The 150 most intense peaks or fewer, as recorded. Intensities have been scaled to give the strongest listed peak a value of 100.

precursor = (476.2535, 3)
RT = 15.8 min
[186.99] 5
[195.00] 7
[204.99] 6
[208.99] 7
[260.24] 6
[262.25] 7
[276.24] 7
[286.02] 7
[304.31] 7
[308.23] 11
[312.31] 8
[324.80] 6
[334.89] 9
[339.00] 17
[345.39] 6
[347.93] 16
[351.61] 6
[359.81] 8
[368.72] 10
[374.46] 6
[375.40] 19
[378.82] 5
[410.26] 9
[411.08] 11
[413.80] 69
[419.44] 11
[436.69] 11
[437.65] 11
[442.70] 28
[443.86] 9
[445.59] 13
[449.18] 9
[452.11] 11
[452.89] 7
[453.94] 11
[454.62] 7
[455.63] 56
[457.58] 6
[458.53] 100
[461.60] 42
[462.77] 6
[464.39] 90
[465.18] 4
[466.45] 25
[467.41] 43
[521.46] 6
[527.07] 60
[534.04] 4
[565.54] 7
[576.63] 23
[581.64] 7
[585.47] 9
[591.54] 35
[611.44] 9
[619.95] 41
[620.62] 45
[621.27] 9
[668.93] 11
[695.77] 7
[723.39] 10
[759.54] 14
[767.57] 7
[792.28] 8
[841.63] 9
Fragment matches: y7+ 759.54, y8++ 458.53, y9++ 527.07, y10++ 576.63, y11++ 619.95, y11+++ 413.80, y12+++ 442.70, b3+ 276.24, b6++ 334.89, b9++ 467.41, b11++ 591.54
Assignment: TSSVHRPPAM(ox)TVK
Certainty: confident
Modified residues: oxidation on M10 | Monoisotopic mass: 1425.7398 Da | Precursor error: -0.8 ppm | Matched intensity: 39% | Bond coverage: 8 of 12 | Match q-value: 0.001 | Source protein: DNA polymerase delta subunit 3 (POLD3, Q15054) | Protein's organism: Homo sapiens | Neutral mass: 1425.739 Da | Order not shown by the fragments: P7-A9, M10-T11, V12-K13

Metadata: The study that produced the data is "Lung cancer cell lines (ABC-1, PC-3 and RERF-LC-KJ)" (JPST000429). Organism(s): Homo sapiens. Experimental condition: strain: PC-3; material: cells; health: lung adenocarcinoma. The protein sample was treated with trypsin for digestion. Instrument: LTQ Orbitrap, CID. Fragment masses are of low resolution, good to about 0.5 m/z.